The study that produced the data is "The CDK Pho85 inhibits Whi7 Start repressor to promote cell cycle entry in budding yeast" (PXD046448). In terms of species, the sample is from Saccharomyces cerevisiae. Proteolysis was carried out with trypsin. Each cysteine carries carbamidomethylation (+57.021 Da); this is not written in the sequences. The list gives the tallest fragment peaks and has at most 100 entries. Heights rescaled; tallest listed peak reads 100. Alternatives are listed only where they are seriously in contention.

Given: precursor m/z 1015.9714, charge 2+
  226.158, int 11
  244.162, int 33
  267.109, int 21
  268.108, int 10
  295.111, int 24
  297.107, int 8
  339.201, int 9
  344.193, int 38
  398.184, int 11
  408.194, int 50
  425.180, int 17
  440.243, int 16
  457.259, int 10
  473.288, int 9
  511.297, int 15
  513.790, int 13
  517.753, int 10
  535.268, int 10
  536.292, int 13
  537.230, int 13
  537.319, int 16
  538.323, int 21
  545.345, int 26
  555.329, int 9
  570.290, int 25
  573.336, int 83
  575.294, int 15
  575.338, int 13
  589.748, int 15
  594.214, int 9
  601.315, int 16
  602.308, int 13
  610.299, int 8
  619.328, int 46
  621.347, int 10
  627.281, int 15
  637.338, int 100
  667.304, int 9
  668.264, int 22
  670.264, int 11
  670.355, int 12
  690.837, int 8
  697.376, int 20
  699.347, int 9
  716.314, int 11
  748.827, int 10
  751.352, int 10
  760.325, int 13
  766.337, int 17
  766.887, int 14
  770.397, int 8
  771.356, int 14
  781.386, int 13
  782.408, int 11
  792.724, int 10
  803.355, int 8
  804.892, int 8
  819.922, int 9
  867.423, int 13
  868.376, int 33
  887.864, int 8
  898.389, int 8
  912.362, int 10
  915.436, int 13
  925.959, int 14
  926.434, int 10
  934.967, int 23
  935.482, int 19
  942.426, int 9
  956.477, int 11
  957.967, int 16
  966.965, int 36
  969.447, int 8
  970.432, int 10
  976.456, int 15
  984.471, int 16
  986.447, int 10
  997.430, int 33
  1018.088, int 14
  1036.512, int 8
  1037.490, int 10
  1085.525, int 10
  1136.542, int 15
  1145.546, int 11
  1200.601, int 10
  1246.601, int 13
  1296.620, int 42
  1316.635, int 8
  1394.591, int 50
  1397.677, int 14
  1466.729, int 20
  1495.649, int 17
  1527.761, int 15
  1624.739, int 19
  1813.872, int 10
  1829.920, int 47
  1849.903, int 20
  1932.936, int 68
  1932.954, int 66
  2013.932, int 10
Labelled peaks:
244.16  y2
425.18  y3
668.26  y5
868.38  y7
997.43  y8
1394.59  y11
1495.65  y12
295.11  b2
408.19  b3
536.29  b4
637.34  b5
517.75  b8^2+
570.29  y5-H3PO4
770.40  y7-H3PO4
1085.53  y9-H3PO4
1296.62  y11-H3PO4
1397.68  y12-H3PO4
699.35  y12-H3PO4^2+
803.36  y13-H2O^2+
819.92  y14-H3PO4^2+
573.34  b5-CH4SO
619.33  b5-H2O
1145.55  b9-H2O
1200.60  b10-CH4SO
1246.60  b10-H2O
966.97  precursor-H3PO4^2+
398.18  int PNW
Leading candidate: M(ox)FLKTPNWETVNET(ph)PK (99%)
PTMs: oxidation on M1 and phosphorylation on T14
Calculated monoisotopic mass: 2029.9220 Da
Precursor mass error: +3.1 ppm
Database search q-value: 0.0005
Order taken from the database: M1-F2, P6-W8, T10-V11, N12-E13, P15-K16